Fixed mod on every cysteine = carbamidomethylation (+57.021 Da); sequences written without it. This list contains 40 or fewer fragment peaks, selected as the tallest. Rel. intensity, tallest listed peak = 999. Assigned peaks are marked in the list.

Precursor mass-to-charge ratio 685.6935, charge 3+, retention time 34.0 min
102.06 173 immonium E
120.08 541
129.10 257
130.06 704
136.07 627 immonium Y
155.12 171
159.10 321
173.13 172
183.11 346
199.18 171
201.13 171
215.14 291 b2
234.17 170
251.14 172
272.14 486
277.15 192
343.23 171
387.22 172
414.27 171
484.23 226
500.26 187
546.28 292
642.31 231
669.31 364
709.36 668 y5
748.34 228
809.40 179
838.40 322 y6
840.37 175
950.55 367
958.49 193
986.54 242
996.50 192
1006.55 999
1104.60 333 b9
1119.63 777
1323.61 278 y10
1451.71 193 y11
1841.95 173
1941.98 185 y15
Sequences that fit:
* ITLYLKEDQLEYLEER [high, 99%]
Modified residues: none
Calculated mass: 2054.0572 Da
Matched intensity: 25%
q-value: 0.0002
Precursor neutral mass: 2054.059 Da

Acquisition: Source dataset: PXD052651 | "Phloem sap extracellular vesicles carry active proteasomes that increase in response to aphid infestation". organism=Cucumis melo var. momordica. Sample conditions: material: phloem sap extracellular vesicles. Digestion of the proteins employed trypsin. The data come from TripleTOF 5600.